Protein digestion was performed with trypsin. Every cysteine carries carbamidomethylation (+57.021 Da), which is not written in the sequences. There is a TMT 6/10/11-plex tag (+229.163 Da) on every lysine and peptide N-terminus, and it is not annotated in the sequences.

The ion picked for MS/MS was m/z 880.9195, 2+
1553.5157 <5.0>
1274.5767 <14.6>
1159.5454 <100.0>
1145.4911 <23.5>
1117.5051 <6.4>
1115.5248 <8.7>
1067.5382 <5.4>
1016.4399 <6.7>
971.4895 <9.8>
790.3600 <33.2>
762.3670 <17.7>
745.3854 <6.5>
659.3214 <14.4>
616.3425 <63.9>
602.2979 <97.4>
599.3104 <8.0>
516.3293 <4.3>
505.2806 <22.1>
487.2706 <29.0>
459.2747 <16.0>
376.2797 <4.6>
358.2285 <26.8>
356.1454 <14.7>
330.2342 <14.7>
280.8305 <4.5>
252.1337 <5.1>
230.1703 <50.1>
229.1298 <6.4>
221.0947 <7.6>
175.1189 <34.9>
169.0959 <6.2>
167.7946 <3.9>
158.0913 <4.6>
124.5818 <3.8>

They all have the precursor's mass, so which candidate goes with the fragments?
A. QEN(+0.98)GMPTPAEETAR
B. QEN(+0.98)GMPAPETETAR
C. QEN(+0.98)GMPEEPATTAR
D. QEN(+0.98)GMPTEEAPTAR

Option C. b and y ion matches: 9 for A, 9 for B, 13 for C and 10 for D.

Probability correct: 99%
Fragment annotation:
ion	m/z
y11	1159.55
b3	602.30
y6	616.34
whole tag	230.17
y1	175.12
b5	790.36
b2	487.27
b1	358.23
b8	1145.49
a5	762.37
a2	459.27
internal PEE	356.15
a1	330.23
y12	1274.58
b4	659.32
y9	971.49
y6-NH3	599.31
b7	1016.44
y7	745.39
y2-NH3	229.13
a8	1117.51
internal PA	169.10
y1-NH3	158.09